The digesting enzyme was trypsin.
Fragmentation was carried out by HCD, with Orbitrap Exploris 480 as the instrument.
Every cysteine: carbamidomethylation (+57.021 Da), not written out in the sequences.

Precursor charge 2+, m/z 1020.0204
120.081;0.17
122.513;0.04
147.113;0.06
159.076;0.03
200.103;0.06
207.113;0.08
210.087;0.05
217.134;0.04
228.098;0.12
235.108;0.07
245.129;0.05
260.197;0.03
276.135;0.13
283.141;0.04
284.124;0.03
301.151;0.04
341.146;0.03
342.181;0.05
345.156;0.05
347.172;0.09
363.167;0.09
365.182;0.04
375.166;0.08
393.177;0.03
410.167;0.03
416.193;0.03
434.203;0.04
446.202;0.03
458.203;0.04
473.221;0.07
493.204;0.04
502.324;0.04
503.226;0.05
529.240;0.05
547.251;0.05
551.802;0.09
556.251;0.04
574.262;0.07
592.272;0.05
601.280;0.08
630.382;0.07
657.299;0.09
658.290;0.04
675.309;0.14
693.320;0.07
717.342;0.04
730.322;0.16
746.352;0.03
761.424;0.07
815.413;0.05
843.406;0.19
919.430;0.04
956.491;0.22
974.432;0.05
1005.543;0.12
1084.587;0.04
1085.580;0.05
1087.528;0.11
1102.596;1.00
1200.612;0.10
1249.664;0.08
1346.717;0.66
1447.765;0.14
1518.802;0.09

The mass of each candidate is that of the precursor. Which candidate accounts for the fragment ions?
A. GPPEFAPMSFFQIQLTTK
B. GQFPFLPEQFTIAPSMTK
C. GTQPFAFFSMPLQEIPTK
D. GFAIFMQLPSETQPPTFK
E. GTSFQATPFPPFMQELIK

Candidate E, GTSFQATPFPPFMQELIK.

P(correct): 99%
Peaks accounted for: y1 at 147.113, y2 at 260.197, y4 at 502.324, y5 at 630.382, y6 at 761.424, y8 at 1005.543, y9 at 1102.596, y9^2 at 551.802, y10 at 1249.664, y11 at 1346.717, y12 at 1447.765, y13 at 1518.802, b2 at 159.076, b4 at 393.177, b6 at 592.272, b7 at 693.320, y9-18 at 1084.587, y14-17^2 at 815.413, b3-18 at 228.098, b4-18 at 375.166, b5-18 at 503.226, b6-18 at 574.262, b7-18 at 675.309, b9-18 at 919.430, a4 at 365.182, internal QA at 200.103, internal SF-28 at 207.113, internal PF-28 at 217.134, internal SF at 235.108, internal PF at 245.129, internal FQ at 276.135, internal QAT-18 at 283.141, internal QAT at 301.151, internal PFP at 342.181, internal SFQ-18 at 345.156, internal FQA at 347.172, internal SFQ at 363.167, internal SFQA at 434.203, internal PPFM at 473.221, internal PPFMQ at 601.280, internal PFPPFM at 717.342, internal PPFMQE at 730.322, internal PFMQEL at 746.352, imm F at 120.081